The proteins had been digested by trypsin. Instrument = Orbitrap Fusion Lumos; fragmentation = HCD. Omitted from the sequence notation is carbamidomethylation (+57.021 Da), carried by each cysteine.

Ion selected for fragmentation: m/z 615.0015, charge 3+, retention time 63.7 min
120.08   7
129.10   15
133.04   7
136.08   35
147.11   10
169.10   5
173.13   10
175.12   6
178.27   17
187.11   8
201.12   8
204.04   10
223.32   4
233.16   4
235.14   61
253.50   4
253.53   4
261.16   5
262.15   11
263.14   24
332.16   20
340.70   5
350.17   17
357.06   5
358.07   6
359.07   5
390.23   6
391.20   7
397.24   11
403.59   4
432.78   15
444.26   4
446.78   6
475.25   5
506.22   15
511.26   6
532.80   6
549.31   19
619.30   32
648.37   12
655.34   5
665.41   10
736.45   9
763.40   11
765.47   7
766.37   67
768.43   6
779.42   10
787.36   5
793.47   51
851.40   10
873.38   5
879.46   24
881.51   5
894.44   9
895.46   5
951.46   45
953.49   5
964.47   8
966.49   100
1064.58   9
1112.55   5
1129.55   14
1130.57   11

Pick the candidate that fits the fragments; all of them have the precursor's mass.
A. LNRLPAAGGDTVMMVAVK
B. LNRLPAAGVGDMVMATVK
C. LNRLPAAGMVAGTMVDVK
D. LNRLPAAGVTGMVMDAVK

Choice B (LNRLPAAGVGDMVMATVK).

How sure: confident, 99%
Explained peaks: 129.10 = y1-H2O | 147.11 = y1 | 201.12 = y4-NH3++ | 397.24 = b8++ | 446.78 = b9++ | 532.80 = b11++ | 549.31 = y5 | 648.37 = y6 | 665.41 = b6 | 736.45 = b7 | 765.47 = a8 | 779.42 = y7 | 793.47 = b8 | 894.44 = y8 | 951.46 = y9 | 1064.58 = b11
Looks chimeric with: VYSLFLDESR, 2+, precursor 614.81. Ions: 175.12 = y1 | 262.15 = y2 | 263.14 = b2 | 350.17 = b3 | 391.20 = y3 | 506.22 = y4 | 619.30 = y5 | 766.37 = y6 | 879.46 = y7 | 966.49 = y8 | 1129.55 = y9